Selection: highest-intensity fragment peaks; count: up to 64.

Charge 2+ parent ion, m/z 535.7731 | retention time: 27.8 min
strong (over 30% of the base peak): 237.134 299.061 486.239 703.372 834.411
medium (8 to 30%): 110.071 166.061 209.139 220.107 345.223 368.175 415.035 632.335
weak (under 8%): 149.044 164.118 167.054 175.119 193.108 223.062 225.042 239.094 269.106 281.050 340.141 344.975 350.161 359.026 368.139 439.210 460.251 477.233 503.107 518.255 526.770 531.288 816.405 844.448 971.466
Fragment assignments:
y1: 175.119
y3: 345.223
y4: 460.251
y5: 531.288
y6: 632.335
y7: 703.372
y8: 834.411
y9: 971.466
y9++: 486.239
b2: 237.134
b3: 368.175
b4: 439.210
y8-H2O: 816.405
y9-H2O++: 477.233
b3-H2O: 350.161
a2: 209.139
p-H2O++: 526.770
HM internal: 269.106
HMA internal: 340.141
immonium H: 110.071
ID: VHMATADGLR
Match confidence: 0.99
Monoisotopic mass: 1069.5339 Da | Error: -2.1 ppm | Protein: Neutral alpha-glucosidase AB (GANAB, Q14697) | Order not fixed by the main ion series: G8-L9

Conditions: Derived from Homo sapiens. The method of fragmentation was HCD.